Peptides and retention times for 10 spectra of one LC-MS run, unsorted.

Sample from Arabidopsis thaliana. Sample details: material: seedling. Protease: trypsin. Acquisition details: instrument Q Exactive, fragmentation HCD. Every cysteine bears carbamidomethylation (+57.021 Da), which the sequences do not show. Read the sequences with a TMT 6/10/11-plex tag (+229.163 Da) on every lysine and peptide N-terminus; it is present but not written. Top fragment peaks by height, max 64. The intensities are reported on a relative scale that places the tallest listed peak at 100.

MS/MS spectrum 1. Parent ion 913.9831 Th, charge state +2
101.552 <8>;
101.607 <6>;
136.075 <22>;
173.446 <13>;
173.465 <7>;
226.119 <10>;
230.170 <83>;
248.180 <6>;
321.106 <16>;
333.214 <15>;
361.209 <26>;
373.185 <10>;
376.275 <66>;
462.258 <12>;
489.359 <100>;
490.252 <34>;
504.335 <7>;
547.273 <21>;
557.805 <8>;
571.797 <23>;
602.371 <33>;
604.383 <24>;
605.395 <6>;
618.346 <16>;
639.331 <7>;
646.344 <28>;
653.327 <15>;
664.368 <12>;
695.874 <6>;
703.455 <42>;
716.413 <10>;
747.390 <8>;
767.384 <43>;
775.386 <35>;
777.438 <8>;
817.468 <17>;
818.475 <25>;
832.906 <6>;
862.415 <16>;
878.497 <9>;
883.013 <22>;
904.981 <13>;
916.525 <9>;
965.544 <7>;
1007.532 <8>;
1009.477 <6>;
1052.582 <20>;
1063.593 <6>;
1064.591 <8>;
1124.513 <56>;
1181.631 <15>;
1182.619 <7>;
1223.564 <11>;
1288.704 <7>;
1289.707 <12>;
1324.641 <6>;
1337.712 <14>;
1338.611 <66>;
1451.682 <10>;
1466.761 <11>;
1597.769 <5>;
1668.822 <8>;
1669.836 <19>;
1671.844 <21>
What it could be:
* MEGVESFDVDIK - very strong
Identified fragments: 376.275 (y1), 489.359 (y2), 604.383 (y3), 703.455 (y4), 818.475 (y5), 965.544 (y6), 1052.582 (y7), 1181.631 (y8), 1337.712 (y10), 1466.761 (y11), 361.209 (b1), 490.252 (b2), 547.273 (b3), 646.344 (b4), 775.386 (b5), 862.415 (b6), 1009.477 (b7), 1124.513 (b8), 1223.564 (b9), 1338.611 (b10), 1451.682 (b11), 333.214 (a1), 462.258 (a2), 618.346 (a4), 747.390 (a5), 904.981 (p-H2O(2+)), 230.170 (intact tag)
tR = 30.4 min

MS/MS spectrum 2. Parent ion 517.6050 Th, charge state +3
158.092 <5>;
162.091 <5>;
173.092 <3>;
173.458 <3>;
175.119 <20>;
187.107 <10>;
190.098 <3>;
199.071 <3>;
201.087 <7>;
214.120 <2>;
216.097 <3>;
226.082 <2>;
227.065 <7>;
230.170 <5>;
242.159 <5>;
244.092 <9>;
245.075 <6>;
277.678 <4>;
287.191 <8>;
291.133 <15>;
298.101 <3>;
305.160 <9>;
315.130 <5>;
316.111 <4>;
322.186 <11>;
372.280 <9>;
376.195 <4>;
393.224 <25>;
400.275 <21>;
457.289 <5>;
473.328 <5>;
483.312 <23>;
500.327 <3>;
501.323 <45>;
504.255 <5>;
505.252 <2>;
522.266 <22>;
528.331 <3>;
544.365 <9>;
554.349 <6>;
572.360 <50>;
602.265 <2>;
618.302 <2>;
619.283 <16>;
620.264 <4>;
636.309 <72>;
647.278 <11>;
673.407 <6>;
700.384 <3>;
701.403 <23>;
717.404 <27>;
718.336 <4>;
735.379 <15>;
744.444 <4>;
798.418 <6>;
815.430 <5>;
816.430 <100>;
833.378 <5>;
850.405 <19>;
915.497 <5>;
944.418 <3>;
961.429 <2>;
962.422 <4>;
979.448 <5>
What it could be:
* GLTAEDVNEAFR - very strong
Identified fragments: 175.119 (y1), 322.186 (y2), 393.224 (y3), 522.266 (y4), 636.309 (y5), 735.379 (y6), 850.405 (y7), 979.448 (y8), 287.191 (b1), 400.275 (b2), 501.323 (b3), 572.360 (b4), 701.403 (b5), 816.430 (b6), 915.497 (b7), 158.092 (y1-NH3), 305.160 (y2-NH3), 376.195 (y3-NH3), 504.255 (y4-H2O), 618.302 (y5-H2O), 619.283 (y5-NH3), 833.378 (y7-NH3), 961.429 (y8-H2O), 962.422 (y8-NH3), 483.312 (b3-H2O), 554.349 (b4-H2O), 798.418 (b6-H2O), 372.280 (a2), 473.328 (a3), 544.365 (a4), 673.407 (a5), 173.092 (int TA), 201.087 (int AE), 214.120 (int VN), 216.097 (int NE-CO), 226.082 (int NE-H2O), 227.065 (int ED-H2O), 244.092 (int NE), 245.075 (int ED), 298.101 (int AED-H2O), 315.130 (int NEA), 316.111 (int AED), 230.170 (intact tag)
tR = 25.9 min

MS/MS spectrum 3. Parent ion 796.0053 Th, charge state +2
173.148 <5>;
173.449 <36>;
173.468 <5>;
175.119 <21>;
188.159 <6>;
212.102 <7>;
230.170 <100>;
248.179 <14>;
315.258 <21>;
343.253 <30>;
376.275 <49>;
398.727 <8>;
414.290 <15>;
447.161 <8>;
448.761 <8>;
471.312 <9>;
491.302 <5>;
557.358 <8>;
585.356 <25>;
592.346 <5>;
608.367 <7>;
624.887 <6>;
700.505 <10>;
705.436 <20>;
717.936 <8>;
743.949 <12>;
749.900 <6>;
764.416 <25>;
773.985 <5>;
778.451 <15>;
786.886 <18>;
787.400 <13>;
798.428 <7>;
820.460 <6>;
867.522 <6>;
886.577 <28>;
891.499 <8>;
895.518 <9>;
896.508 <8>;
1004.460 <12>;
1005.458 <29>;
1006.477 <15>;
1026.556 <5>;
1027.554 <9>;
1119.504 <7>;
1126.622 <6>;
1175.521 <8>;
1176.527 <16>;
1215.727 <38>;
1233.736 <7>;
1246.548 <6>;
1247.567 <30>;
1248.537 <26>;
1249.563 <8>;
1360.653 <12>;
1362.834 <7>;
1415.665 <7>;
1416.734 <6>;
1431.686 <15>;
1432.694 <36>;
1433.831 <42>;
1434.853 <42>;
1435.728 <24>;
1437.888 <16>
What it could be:
* LKADLTDK - very strong
Identified fragments: 376.275 (y1), 491.302 (y2), 592.346 (y3), 705.436 (y4), 820.460 (y5), 891.499 (y6), 624.887 (y7(2+)), 343.253 (b1), 700.505 (b2), 886.577 (b4), 1215.727 (b7), 608.367 (b7(2+)), 315.258 (a1), 230.170 (intact tag)
Looks chimeric with: LAGNPNVMVCER, charge 2, m/z 794.91; its peaks: 175.119 (y1), 414.290 (b2), 471.312 (b3), 585.356 (b4), 895.518 (b7), 1004.460 (y8), 1026.556 (b8), 1175.521 (y10)
tR = 21.4 min

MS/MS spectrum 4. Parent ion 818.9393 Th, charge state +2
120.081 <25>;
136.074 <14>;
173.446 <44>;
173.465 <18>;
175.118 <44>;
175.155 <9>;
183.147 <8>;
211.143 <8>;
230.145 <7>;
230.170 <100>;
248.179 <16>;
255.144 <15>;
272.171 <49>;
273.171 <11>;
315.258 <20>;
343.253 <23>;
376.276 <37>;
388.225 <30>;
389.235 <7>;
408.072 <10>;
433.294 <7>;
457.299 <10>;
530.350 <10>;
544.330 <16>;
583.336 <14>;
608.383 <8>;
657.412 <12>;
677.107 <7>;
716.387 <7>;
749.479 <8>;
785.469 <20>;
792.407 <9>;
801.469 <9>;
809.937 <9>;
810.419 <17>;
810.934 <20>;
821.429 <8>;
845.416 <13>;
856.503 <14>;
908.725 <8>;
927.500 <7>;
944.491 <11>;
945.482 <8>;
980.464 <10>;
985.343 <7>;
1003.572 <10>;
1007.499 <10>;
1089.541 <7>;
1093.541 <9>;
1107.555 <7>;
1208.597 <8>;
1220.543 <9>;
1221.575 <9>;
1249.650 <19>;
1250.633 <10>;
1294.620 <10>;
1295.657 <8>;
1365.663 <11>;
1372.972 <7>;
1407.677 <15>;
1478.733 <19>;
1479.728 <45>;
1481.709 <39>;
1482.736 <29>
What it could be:
* LNSIQAFMDVNR - very strong
Identified fragments: 175.118 (y1), 388.225 (y3), 980.464 (y8), 1093.541 (y9), 1294.620 (y11), 343.253 (b1), 457.299 (b2), 544.330 (b3), 657.412 (b4), 785.469 (b5), 856.503 (b6), 1003.572 (b7), 1249.650 (b9), 315.258 (a1), 809.937 (p-H2O(2+)), 810.419 (p-NH3(2+)), 120.081 (imm(F)), 230.170 (intact tag)
tR = 32.5 min

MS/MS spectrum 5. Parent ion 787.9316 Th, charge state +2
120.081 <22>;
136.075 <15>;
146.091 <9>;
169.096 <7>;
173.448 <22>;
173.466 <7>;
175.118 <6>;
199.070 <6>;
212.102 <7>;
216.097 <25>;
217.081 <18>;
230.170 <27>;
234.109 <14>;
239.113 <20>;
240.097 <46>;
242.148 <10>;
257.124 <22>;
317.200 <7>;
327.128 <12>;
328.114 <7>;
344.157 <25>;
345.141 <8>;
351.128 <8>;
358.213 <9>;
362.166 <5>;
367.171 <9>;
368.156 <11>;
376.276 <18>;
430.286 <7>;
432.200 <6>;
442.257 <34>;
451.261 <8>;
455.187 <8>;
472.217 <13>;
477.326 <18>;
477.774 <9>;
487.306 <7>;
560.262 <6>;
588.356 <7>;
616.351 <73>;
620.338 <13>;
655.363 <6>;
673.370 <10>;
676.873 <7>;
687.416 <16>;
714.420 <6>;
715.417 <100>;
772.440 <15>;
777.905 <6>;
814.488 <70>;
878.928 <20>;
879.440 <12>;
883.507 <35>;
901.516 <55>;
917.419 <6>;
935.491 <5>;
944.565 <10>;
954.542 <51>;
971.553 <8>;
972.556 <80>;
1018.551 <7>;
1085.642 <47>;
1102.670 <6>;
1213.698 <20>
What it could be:
* SIGEVVSAIQQQS - very strong
Identified fragments: 234.109 (y2), 362.166 (y3), 317.200 (b1), 430.286 (b2), 487.306 (b3), 616.351 (b4), 715.417 (b5), 814.488 (b6), 901.516 (b7), 972.556 (b8), 1085.642 (b9), 1213.698 (b10), 216.097 (y2-H2O), 217.081 (y2-NH3), 344.157 (y3-H2O), 345.141 (y3-NH3), 472.217 (y4-H2O), 883.507 (b7-H2O), 954.542 (b8-H2O), 588.356 (a4), 944.565 (a8), 242.148 (int IQ), 257.124 (int QQ), 230.170 (intact tag)
tR = 32.8 min

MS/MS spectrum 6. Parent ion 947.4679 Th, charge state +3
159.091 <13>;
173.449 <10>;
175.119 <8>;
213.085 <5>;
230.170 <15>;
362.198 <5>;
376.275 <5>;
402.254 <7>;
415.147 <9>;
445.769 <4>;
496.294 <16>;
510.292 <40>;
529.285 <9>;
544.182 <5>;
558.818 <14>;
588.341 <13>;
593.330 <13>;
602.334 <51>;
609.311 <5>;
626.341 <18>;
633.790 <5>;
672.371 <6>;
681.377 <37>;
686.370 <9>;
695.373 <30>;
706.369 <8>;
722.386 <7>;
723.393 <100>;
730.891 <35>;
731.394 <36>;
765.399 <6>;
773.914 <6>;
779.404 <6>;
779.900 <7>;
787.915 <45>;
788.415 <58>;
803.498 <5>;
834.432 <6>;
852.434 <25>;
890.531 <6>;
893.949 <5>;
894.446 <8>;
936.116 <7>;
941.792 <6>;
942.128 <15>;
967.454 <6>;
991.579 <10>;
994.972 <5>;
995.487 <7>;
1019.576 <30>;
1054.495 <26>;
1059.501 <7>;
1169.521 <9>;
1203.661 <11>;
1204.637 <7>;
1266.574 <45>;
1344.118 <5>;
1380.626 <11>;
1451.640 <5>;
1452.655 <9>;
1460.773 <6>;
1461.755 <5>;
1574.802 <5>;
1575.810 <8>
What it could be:
* SKESEPSWANPDSDEPPPWAR - very strong
Identified fragments: 175.119 (y1), 529.285 (y4), 626.341 (y5), 723.393 (y6), 362.198 (y6(2+)), 852.434 (y7), 967.454 (y8), 1054.495 (y9), 1169.521 (y10), 1266.574 (y11), 633.790 (y11(2+)), 1380.626 (y12), 1451.640 (y13), 803.498 (b3), 402.254 (b3(2+)), 890.531 (b4), 445.769 (b4(2+)), 1019.576 (b5), 510.292 (b5(2+)), 558.818 (b6(2+)), 1203.661 (b7), 602.334 (b7(2+)), 695.373 (b8(2+)), 1460.773 (b9), 730.891 (b9(2+)), 1574.802 (b10), 787.915 (b10(2+)), 893.949 (b12(2+)), 994.972 (b14(2+)), 1059.501 (b15(2+)), 609.311 (y5-NH3), 706.369 (y6-NH3), 834.432 (y7-H2O), 593.330 (b7-H2O(2+)), 686.370 (b8-H2O(2+)), 722.386 (b9-NH3(2+)), 779.404 (b10-NH3(2+)), 991.579 (a5), 941.792 (p-NH3(3+)), 213.085 (int PD), 415.147 (int PDSD), 159.091 (imm(W)), 230.170 (intact tag), 731.394 (b9(2+) M+1), 779.900 (b10-NH3(2+) M+1), 788.415 (b10(2+) M+1), 894.446 (b12(2+) M+1), 942.128 (p-NH3(3+) M+1), 1575.810 (b10 M+1)
tR = 25.6 min

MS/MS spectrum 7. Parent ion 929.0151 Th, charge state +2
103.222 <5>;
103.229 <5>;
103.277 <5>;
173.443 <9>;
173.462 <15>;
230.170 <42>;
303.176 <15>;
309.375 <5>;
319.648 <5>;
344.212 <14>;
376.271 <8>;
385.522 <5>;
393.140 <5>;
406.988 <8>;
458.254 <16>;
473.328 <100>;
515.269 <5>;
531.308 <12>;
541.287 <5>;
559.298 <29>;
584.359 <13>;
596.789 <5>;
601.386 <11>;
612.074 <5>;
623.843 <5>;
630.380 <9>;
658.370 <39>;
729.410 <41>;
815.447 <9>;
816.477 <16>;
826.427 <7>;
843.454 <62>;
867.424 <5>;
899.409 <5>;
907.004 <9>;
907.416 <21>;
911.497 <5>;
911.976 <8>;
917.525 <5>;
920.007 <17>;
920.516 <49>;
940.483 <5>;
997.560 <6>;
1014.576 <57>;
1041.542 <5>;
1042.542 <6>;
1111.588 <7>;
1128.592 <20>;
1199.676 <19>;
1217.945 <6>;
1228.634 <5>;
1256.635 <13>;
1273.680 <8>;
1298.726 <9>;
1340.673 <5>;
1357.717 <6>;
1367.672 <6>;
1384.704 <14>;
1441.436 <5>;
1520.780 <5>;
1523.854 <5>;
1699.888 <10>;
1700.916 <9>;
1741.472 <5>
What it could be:
* NNTVANPTSQQPK - very strong
Identified fragments: 376.271 (y1), 473.328 (y2), 601.386 (y3), 816.477 (y5), 917.525 (y6), 1014.576 (y7), 1199.676 (y9), 1298.726 (y10), 344.212 (b1), 458.254 (b2), 559.298 (b3), 658.370 (b4), 729.410 (b5), 843.454 (b6), 1041.542 (b8), 1128.592 (b9), 1256.635 (b10), 1384.704 (b11), 584.359 (y3-NH3), 997.560 (y7-NH3), 1111.588 (y8-NH3), 541.287 (b3-H2O), 826.427 (b6-NH3), 1367.672 (b11-NH3), 531.308 (a3), 630.380 (a4), 920.007 (p-H2O(2+)), 920.516 (p-NH3(2+)), 230.170 (intact tag), 1042.542 (b8 M+1)
tR = 14.7 min

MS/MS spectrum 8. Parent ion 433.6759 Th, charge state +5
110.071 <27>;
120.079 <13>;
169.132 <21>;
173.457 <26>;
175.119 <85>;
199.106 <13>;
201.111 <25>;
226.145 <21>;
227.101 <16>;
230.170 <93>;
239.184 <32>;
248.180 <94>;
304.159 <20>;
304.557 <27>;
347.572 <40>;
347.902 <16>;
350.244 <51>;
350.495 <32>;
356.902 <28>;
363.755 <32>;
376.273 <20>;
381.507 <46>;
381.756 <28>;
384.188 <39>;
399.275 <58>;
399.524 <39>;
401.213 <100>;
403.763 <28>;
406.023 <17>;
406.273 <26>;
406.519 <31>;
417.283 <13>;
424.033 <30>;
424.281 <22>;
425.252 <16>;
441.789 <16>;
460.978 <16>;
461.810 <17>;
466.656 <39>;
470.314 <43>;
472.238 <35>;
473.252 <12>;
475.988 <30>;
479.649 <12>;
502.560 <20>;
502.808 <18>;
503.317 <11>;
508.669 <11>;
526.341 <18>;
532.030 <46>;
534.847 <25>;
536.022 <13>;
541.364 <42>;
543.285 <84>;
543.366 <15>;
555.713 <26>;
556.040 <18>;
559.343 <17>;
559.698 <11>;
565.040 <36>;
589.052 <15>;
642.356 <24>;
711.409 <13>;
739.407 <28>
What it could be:
* RKPVEKPVAAPER - very strong
Identified fragments: 175.119 (y1), 304.159 (y2), 401.213 (y3), 201.111 (y3(2+)), 543.285 (y5), 642.356 (y6), 739.407 (y7), 534.847 (b5(2+)), 356.902 (b5(3+)), 475.988 (b6(3+)), 541.364 (b8(3+)), 565.040 (b9(3+)), 384.188 (y3-NH3), 363.755 (b2-NH3(2+)), 461.810 (b4-NH3(2+)), 526.341 (b5-NH3(2+)), 230.170 (intact tag)
tR = 13.3 min

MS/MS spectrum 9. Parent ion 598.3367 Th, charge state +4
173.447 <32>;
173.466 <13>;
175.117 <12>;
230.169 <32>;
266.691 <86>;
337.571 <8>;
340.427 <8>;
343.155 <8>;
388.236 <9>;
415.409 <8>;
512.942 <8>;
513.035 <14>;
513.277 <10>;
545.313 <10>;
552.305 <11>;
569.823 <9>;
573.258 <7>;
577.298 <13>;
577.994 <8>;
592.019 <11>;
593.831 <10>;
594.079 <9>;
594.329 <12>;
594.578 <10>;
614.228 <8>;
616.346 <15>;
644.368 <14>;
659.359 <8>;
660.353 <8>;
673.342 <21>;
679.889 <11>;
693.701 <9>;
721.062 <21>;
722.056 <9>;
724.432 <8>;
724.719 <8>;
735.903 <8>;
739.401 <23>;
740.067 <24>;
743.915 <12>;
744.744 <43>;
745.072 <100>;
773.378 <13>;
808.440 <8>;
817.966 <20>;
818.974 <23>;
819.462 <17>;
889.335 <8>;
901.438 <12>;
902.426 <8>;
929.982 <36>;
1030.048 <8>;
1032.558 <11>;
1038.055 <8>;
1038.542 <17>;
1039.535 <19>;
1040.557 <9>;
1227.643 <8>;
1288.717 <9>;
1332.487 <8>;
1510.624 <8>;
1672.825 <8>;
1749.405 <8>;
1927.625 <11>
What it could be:
* SVEAANKEAQEQDKR - very strong
Identified fragments: 175.117 (y1), 266.691 (y2(2+)), 388.236 (y4(2+)), 1032.558 (y6), 552.305 (y7(2+)), 545.313 (b3), 616.346 (b4), 644.368 (b8(2+)), 679.889 (b9(2+)), 743.915 (b10(2+)), 808.440 (b11(2+)), 929.982 (b13(2+)), 739.401 (b14(3+)), 593.831 (p-H2O(4+)), 594.079 (p-NH3(4+)), 230.169 (intact tag), 594.329 (p-NH3(4+) M+1), 594.578 (p-NH3(4+) M+2)
tR = 13.9 min

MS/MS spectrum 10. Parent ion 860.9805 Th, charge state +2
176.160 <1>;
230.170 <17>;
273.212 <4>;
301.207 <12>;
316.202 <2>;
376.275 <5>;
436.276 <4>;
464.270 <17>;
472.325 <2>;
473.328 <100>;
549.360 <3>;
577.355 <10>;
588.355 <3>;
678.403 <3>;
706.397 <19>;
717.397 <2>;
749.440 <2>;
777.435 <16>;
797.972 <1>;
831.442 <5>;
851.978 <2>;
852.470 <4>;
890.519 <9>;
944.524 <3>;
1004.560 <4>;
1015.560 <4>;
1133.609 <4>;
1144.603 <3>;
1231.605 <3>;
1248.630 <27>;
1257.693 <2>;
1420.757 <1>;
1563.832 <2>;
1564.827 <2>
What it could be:
* AYIEALNEDPK - very strong
Identified fragments: 376.275 (y1), 473.328 (y2), 588.355 (y3), 717.397 (y4), 831.442 (y5), 944.524 (y6), 1015.560 (y7), 1144.603 (y8), 1257.693 (y9), 1420.757 (y10), 301.207 (b1), 464.270 (b2), 577.355 (b3), 706.397 (b4), 777.435 (b5), 890.519 (b6), 1004.560 (b7), 1133.609 (b8), 1248.630 (b9), 1231.605 (b9-NH3), 273.212 (a1), 436.276 (a2), 549.360 (a3), 678.403 (a4), 749.440 (a5), 851.978 (p-H2O(2+)), 852.470 (p-NH3(2+)), 230.170 (intact tag)
tR = 26.0 min